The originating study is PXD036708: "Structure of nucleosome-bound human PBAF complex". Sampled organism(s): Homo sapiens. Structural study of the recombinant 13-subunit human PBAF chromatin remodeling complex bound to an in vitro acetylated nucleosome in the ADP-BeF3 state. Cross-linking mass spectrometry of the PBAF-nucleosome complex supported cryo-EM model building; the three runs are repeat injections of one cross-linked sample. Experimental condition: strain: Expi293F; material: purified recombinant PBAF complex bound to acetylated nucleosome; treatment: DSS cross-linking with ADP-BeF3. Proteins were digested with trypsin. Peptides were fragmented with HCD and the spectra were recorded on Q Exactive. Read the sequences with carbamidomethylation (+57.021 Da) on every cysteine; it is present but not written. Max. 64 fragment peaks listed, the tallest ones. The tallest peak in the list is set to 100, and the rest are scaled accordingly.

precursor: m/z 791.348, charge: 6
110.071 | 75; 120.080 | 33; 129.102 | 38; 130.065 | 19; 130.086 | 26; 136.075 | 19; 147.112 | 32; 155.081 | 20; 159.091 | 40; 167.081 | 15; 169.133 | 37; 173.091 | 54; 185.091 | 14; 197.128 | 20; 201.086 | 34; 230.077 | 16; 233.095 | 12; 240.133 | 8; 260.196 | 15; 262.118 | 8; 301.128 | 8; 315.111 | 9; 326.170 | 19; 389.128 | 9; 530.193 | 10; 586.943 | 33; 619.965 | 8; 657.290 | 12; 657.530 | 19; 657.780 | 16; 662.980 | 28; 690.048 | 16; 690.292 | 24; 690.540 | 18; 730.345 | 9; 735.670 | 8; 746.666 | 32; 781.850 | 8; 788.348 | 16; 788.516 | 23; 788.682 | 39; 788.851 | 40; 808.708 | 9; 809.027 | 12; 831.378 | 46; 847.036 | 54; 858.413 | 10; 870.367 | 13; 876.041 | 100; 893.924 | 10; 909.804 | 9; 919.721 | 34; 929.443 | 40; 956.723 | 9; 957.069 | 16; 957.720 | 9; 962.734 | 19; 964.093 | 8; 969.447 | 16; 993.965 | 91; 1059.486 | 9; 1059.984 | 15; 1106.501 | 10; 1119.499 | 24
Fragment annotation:
- imm(H), 110.071
- imm(F), 120.080
- y1-H2O, 129.102
- y1-NH3, 130.086
- imm(Y), 136.075
- y1, 147.112
- PG internal, 155.081
- imm(W), 159.091
- VP-CO internal, 169.133
- a2, 173.091
- VP internal, 197.128
- b2, 201.086
- DN internal, 230.077
- y2, 260.196
- NF internal, 262.118
- HY internal, 301.128
- PGC internal, 315.111
- PVE internal, 326.170
- SN(deam)GE internal, 389.128
- b15 3+, 586.943
- b16 3+, 619.965
- b17 3+, 662.980
- b19 3+, 735.670
- y17 3+, 746.666
- b13 2+, 781.850
- parent-H2O 6+, 788.348
- parent-NH3 6+, 788.516
- parent-NH3 6+ 13C, 788.682
- parent-NH3 6+ 13C2, 788.851
- b14 2+, 831.378
- y20 3+, 847.036
- y21 3+, 876.041
- y22 3+, 919.721
- b16 2+, 929.443
- y23 3+, 962.734
- y7, 969.447
- b17 2+, 993.965
- b18 2+, 1059.486
- b18 2+ 13C, 1059.984
- y8, 1106.501
- y17 2+, 1119.499
Top hit: AEDNFNLEKEKEDVPVEMSN(deam)GEPGCHYFEQLHYNDMWLK
Reliability: 80%
Observed mass: 4742.044 Da